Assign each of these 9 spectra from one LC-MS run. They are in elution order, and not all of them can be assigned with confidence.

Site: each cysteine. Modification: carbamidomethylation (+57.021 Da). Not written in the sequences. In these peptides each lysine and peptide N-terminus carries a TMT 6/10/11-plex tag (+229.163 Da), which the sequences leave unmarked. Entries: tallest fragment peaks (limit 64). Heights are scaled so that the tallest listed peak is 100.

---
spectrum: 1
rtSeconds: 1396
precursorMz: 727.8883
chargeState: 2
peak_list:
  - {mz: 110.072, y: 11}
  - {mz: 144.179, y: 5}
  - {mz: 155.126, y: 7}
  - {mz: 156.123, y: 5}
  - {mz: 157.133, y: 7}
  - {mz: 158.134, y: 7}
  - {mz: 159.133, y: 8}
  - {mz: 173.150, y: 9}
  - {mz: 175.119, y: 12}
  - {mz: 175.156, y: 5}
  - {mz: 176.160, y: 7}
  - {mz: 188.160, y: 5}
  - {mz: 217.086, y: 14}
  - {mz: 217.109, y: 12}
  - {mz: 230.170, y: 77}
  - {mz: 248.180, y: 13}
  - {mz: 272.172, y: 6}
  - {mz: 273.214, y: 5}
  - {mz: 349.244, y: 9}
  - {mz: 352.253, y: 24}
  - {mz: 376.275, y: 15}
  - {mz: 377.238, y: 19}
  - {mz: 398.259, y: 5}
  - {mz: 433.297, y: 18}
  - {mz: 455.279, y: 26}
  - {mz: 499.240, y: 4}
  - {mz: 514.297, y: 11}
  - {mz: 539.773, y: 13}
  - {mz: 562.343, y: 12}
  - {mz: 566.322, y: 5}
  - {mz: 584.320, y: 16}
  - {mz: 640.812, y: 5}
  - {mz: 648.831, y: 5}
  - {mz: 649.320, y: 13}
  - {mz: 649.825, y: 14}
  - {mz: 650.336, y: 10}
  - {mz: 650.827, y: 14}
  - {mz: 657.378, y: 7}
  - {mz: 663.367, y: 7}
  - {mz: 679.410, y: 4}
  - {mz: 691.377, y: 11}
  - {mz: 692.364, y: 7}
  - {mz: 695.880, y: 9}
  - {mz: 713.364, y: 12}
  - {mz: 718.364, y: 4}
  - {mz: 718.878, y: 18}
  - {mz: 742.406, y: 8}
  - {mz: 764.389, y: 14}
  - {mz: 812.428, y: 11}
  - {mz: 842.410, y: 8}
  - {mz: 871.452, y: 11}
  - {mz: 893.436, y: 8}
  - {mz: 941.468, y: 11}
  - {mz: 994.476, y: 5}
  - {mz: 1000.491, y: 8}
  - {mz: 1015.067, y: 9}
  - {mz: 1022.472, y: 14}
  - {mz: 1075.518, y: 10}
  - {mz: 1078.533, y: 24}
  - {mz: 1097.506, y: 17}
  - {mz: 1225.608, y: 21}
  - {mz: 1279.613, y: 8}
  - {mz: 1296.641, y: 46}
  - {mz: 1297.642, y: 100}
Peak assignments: {"230.170": "whole tag", "1078.533": "y7", "377.238": "b1", "718.878": "parent-H2O(2+)", "433.297": "y2", "584.320": "y3", "376.275": "y1", "1022.472": "b6", "539.773": "y7(2+)", "713.364": "y4", "514.297": "b2", "110.072": "immonium H", "941.468": "y6", "871.452": "b5", "349.244": "a1", "842.410": "y5", "742.406": "b4", "994.476": "a6"}
Matches:
1. FHVEEEGK + a sodium ion in place of a proton (+21.982 Da) (site open) (very likely, 90%)

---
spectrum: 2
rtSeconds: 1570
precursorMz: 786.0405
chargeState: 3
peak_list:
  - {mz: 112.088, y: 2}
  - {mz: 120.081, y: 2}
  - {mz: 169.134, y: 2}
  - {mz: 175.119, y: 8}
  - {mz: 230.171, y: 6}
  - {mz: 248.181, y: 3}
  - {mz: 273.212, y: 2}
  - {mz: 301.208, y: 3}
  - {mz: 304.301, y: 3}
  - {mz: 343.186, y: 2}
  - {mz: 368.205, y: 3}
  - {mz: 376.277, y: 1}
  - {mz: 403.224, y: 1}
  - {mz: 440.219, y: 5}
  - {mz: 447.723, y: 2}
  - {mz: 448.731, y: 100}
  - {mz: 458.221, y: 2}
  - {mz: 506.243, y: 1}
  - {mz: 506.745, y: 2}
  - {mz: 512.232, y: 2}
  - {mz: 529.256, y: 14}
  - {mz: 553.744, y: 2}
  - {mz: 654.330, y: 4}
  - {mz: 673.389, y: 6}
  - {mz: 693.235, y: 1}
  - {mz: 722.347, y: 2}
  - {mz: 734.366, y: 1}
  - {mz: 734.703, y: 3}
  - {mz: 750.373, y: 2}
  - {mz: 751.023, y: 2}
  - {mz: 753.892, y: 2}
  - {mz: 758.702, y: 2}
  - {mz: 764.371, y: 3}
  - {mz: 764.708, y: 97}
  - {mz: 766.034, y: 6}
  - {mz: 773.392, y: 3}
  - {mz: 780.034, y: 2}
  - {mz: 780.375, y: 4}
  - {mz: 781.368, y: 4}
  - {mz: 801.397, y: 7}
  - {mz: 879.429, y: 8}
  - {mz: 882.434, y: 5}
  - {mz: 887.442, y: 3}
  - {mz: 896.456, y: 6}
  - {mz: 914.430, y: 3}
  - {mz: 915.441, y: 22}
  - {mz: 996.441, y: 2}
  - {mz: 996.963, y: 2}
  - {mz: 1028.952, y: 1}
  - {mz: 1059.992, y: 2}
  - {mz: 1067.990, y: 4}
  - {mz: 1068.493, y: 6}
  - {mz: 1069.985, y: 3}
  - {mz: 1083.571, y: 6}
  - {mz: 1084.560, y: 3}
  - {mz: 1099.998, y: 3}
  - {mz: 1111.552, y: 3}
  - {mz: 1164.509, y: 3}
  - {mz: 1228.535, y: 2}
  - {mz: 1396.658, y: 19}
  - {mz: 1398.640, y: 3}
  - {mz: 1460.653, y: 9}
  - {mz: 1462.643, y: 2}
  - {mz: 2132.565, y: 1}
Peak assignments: none made
Matches: no reliable match

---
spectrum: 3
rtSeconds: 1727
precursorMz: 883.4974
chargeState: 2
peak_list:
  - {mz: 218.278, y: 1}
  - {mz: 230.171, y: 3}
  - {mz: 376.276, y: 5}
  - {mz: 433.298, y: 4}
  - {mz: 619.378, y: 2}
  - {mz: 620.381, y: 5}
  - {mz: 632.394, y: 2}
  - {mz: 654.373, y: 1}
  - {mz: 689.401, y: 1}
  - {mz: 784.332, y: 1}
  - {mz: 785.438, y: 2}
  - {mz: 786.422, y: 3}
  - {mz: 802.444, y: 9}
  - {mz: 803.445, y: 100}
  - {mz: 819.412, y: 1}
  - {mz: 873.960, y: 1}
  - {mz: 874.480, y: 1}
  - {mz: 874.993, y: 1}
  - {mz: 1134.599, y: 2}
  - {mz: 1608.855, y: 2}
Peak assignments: {"376.276": "y1", "230.171": "whole tag", "632.394": "y3", "1134.599": "b8", "874.993": "parent-NH3(2+)", "874.480": "parent-H2O(2+)"}
Matches:
1. TIIQNPTDQQK, carrying a sodium ion in place of a proton (+21.982 Da) at an undetermined site (toss-up, 40%)

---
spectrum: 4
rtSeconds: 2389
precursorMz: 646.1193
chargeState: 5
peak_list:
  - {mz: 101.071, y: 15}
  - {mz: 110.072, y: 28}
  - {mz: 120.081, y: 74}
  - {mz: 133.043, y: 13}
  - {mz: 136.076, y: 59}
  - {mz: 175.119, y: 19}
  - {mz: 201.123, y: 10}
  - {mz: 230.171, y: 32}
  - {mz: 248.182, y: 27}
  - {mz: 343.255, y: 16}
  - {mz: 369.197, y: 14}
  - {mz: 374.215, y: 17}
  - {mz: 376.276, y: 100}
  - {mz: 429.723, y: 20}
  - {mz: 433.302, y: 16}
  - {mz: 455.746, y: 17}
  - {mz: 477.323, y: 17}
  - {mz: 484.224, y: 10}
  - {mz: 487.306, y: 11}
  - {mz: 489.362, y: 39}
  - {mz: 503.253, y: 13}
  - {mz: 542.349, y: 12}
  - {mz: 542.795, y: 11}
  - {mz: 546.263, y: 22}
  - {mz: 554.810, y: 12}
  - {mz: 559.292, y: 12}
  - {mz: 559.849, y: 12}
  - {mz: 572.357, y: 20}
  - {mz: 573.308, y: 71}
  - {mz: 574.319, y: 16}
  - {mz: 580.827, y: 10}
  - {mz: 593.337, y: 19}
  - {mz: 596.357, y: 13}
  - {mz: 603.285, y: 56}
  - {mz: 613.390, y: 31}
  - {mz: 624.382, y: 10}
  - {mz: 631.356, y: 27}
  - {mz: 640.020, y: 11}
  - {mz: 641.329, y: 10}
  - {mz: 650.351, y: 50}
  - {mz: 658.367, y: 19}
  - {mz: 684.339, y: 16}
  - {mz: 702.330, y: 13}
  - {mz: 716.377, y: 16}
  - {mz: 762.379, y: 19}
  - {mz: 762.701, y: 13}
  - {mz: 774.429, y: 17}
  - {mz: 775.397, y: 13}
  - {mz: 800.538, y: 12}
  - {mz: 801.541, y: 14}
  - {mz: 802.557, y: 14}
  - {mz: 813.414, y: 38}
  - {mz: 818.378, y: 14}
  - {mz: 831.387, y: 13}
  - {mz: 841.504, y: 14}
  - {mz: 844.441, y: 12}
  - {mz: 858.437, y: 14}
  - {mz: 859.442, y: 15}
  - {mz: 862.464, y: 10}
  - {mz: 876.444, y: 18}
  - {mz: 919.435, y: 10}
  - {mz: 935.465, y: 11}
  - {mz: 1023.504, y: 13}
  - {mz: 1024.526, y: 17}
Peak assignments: {"603.285": "y7", "230.171": "whole tag", "613.390": "b4", "546.263": "y6", "175.119": "y1", "374.215": "y4", "716.377": "y8", "343.255": "b1", "101.071": "immonium Q", "841.504": "b6", "831.387": "y9", "596.357": "b4-NH3", "542.349": "b3", "935.465": "b16(2+)", "919.435": "y29(3+)"}
Matches:
1. LQAALDNEAGGRPAM[Oxidation]EPGN[Deamidated]GSLDLGGDAAGR (very likely, 85%)
Matched intensity: 22%
Bond coverage: 12 of 30

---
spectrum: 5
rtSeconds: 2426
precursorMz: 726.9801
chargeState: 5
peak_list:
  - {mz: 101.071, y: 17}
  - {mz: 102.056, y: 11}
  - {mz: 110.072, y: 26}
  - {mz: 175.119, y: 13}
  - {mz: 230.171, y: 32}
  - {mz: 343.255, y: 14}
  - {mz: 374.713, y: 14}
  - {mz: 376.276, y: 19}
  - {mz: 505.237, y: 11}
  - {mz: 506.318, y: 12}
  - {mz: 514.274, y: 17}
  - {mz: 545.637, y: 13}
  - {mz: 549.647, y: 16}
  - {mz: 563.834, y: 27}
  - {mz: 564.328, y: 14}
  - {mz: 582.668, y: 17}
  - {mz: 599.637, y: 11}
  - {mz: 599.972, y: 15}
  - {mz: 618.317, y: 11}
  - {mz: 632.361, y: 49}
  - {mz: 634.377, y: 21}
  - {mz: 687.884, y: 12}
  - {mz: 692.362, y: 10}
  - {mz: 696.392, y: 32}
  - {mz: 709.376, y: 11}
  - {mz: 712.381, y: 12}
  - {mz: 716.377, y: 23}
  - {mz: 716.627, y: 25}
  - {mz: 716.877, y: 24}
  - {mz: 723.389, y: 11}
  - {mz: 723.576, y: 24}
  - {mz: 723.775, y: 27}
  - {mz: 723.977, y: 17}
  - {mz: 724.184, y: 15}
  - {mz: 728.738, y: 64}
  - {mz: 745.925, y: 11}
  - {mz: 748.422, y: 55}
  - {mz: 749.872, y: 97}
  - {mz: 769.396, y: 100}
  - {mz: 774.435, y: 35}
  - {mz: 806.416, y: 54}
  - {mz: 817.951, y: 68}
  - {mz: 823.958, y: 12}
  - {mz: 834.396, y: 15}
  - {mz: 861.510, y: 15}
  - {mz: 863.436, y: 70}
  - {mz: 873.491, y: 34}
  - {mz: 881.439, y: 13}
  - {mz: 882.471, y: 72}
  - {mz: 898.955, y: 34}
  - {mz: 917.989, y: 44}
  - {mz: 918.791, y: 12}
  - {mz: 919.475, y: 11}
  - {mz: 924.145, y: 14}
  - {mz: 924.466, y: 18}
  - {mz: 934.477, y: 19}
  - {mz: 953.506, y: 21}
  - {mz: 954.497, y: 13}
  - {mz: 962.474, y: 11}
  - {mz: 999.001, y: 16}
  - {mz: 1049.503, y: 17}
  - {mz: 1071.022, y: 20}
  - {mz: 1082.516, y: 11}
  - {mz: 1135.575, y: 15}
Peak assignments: {"769.396": "y8", "882.471": "y15(2+)", "817.951": "y14(2+)", "748.422": "b4", "632.361": "y10(2+)", "917.989": "y16(2+)", "774.435": "y13(2+)", "230.171": "whole tag", "696.392": "y11(2+)", "723.775": "parent-NH3(5+)+i", "563.834": "y9(2+)", "110.072": "immonium H", "723.576": "parent-NH3(5+)", "634.377": "b3", "953.506": "y17(2+)", "723.977": "parent-NH3(5+)+2i", "514.274": "y5", "101.071": "immonium Q", "861.510": "b5", "724.184": "parent-NH3(5+)+3i", "1135.575": "y20(2+)", "343.255": "b1", "175.119": "y1", "545.637": "y14(3+)", "881.439": "y24(3+)", "687.884": "y11-NH3(2+)", "506.318": "b2", "745.925": "y12(2+)", "102.056": "immonium E"}
Matches:
1. IYQNIQDGSLDLNAAESGVQHKPSAPQGGR + a sodium ion in place of a proton (+21.982 Da) (site open) (very likely, 90%)

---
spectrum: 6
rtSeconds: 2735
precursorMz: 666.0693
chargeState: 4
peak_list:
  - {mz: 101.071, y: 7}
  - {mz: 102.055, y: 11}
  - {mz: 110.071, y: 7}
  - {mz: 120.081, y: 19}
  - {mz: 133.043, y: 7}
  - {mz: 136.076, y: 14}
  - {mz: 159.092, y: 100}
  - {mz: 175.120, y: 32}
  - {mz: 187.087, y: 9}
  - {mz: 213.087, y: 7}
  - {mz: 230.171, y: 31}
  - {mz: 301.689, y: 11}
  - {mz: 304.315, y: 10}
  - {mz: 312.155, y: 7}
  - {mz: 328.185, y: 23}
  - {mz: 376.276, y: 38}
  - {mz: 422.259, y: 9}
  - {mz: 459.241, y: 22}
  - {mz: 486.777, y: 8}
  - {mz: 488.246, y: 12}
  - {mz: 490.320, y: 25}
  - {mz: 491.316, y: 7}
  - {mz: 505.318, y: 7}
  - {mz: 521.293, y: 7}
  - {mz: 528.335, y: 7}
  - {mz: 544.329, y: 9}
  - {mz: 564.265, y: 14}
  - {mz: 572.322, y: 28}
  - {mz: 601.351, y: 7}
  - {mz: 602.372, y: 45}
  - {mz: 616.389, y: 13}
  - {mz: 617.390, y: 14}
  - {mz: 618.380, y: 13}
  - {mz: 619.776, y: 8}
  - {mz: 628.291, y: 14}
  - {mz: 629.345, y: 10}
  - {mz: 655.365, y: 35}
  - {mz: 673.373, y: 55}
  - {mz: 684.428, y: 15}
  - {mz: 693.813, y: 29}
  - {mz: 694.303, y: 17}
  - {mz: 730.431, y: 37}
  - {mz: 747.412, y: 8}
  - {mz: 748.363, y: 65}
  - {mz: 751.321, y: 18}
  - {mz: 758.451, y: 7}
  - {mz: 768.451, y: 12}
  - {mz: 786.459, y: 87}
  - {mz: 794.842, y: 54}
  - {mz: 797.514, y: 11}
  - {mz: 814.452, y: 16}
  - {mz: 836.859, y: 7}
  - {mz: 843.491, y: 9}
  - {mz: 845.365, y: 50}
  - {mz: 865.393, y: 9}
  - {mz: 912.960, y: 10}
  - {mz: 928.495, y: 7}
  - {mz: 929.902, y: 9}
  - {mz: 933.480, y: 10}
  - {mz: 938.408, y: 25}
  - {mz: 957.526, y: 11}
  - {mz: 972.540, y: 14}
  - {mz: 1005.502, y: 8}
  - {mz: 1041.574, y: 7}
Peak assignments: {"159.092": "immonium W", "786.459": "b5", "673.373": "b4", "794.842": "y12(2+)", "845.365": "y13(2+)", "376.276": "y1", "655.365": "b4-H2O", "230.171": "whole tag", "693.813": "y10(2+)", "572.322": "b3", "490.320": "y2", "938.408": "y14(2+)", "459.241": "b2", "751.321": "y11(2+)", "564.265": "y8(2+)", "972.540": "b6", "628.291": "y9(2+)", "618.380": "y3", "768.451": "b5-H2O", "102.055": "immonium E", "933.480": "y6", "544.329": "a3", "929.902": "y14-NH3(2+)", "747.412": "y4", "619.776": "y9-NH3(2+)", "101.071": "immonium Q", "836.859": "y13-NH3(2+)", "601.351": "y3-NH3"}
Matches:
1. DNLTLWTSDMQGDGEEQNK with a sodium ion in place of a proton (+21.982 Da) (unlocalised) (very likely, 90%)

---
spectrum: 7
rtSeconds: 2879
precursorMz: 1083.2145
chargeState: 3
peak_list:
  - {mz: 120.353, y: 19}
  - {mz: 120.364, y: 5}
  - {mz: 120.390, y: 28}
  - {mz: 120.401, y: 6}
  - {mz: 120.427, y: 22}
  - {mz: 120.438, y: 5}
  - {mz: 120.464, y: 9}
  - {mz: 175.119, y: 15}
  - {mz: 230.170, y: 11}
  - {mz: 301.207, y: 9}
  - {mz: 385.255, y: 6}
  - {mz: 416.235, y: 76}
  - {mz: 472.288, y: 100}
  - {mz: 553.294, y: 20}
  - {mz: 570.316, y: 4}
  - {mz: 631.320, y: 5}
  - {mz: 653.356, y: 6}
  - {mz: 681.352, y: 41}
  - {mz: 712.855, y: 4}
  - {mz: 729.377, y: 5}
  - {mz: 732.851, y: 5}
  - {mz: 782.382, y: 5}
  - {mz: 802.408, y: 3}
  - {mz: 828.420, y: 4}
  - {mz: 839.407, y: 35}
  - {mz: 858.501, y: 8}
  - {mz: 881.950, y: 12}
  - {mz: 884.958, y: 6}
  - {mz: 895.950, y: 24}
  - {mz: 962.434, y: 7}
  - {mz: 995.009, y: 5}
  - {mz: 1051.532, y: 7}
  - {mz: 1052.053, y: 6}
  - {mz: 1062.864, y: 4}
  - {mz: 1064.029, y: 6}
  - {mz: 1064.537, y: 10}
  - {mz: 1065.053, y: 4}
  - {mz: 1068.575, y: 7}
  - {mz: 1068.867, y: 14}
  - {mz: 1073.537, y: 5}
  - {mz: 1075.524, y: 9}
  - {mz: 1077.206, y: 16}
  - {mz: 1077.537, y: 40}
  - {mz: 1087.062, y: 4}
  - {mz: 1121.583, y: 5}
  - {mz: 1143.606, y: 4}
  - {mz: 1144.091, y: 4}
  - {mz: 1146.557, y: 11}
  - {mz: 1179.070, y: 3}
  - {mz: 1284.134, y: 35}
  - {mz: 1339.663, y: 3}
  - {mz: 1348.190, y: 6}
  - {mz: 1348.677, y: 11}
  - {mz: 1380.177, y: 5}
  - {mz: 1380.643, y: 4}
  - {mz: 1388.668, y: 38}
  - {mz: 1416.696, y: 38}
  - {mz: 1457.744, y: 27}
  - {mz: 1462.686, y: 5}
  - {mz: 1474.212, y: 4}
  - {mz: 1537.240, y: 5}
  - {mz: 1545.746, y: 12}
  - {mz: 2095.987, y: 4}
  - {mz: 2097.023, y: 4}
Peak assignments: none made
Matches: no peptide assigned

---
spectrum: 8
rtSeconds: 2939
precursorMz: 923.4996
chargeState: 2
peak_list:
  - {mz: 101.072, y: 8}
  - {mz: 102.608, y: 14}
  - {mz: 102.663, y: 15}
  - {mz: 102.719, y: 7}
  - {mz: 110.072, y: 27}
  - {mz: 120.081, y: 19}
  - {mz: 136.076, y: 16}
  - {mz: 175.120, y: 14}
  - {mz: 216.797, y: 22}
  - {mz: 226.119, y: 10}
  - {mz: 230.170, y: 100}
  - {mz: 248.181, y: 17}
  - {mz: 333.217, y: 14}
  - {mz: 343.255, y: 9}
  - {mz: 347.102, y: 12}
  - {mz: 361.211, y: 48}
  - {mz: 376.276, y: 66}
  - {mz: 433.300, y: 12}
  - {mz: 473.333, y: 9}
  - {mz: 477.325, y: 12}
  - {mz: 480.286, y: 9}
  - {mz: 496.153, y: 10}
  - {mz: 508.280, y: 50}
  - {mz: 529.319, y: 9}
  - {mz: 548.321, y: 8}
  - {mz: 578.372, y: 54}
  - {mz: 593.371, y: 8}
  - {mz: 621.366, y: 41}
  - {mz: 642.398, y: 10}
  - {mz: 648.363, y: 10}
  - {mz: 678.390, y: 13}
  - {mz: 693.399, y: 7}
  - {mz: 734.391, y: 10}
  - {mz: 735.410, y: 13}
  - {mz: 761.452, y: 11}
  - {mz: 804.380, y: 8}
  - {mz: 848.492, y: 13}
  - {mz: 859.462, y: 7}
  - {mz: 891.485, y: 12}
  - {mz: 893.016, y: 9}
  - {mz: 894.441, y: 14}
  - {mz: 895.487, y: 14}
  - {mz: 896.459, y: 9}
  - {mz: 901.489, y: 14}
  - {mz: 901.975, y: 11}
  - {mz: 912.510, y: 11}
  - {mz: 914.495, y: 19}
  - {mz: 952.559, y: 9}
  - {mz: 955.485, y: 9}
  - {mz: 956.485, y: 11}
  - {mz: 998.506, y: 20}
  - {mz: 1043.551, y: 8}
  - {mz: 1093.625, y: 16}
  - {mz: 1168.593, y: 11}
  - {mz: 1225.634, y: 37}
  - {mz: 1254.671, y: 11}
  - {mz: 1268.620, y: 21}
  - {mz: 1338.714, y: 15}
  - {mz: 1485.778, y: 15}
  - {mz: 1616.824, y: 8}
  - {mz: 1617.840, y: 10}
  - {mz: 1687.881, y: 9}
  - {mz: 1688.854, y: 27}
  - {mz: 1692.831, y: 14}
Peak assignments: {"230.170": "whole tag", "376.276": "y1", "578.372": "y3", "508.280": "b2", "361.211": "b1", "621.366": "b3", "1225.634": "y9", "1268.620": "b9", "998.506": "y6", "120.081": "immonium F", "914.495": "parent-H2O(2+)", "1338.714": "y10", "1485.778": "y11", "333.217": "a1", "894.441": "y5-NH3", "735.410": "b5", "678.390": "b4", "848.492": "b6", "477.325": "y2", "734.391": "y11-H2O(2+)", "480.286": "a2", "593.371": "a3", "693.399": "y4"}
Matches:
1. MFIGGLSW[Dioxidation]DTTK (very likely, 90%)
Matched intensity: 56%
Bond coverage: 10 of 11

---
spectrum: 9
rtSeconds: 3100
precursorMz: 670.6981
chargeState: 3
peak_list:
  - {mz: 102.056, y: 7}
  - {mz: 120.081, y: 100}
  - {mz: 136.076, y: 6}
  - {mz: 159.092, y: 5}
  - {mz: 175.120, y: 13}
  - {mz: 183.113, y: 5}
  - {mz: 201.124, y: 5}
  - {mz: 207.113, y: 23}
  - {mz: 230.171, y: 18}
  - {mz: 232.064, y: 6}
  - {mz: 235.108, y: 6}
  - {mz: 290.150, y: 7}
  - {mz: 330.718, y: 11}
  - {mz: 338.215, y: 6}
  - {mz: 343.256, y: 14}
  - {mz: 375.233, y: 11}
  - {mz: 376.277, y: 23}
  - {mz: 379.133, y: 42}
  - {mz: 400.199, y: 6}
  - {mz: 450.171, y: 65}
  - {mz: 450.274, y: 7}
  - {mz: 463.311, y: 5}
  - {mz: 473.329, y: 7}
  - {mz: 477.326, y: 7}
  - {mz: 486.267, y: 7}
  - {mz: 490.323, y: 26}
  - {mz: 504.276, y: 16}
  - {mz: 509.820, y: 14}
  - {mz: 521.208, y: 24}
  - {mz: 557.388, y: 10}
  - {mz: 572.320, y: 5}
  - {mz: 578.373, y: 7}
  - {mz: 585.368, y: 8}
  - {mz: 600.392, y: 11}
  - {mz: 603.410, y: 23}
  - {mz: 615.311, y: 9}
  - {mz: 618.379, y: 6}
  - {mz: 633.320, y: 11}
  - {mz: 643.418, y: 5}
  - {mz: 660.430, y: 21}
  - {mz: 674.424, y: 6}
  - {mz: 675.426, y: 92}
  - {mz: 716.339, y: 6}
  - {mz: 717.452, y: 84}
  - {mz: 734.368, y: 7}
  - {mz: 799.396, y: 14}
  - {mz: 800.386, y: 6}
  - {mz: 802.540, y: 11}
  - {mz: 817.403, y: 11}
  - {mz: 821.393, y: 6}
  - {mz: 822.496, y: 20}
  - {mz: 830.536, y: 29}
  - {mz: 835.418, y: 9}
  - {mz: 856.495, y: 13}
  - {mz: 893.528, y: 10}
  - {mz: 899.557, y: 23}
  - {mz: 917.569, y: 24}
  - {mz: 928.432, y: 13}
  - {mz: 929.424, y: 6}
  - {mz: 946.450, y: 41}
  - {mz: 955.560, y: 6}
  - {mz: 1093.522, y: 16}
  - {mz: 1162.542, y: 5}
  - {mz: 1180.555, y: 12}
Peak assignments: {"120.081": "immonium F", "717.452": "b5", "946.450": "y8", "830.536": "b6", "490.323": "b2", "917.569": "b7", "603.410": "b3", "899.557": "b7-H2O", "207.113": "int(SF-CO)", "660.430": "b4", "230.171": "whole tag", "504.276": "y4", "1093.522": "y9", "343.256": "b1", "799.396": "y7-H2O", "928.432": "y8-H2O", "175.120": "y1", "1180.555": "y10", "802.540": "a6", "633.320": "y5", "817.403": "y7", "375.233": "y3", "615.311": "y5-H2O", "486.267": "y4-H2O", "734.368": "y6", "102.056": "immonium E", "235.108": "int(SF)", "400.199": "y7-H2O(2+)", "800.386": "y7-NH3", "929.424": "y8-NH3", "1162.542": "y10-H2O", "183.113": "int(LS-H2O)", "201.124": "int(LS)"}
Matches:
1. LFIGGLSFET[Dehydrated]TEESLR (likely, 65%)
2. LFIGGLSFE[Dehydrated]TTEESLR (long shot, 20%)

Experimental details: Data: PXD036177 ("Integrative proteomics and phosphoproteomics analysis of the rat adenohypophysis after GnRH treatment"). Sample from Rattus norvegicus. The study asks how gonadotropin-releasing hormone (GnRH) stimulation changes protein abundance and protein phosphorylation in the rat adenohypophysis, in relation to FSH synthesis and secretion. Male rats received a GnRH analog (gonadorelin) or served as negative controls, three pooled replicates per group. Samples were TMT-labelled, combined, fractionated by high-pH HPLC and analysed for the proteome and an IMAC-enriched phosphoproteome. The digestion used trypsin. Instrument and fragmentation method: Q Exactive HF, HCD.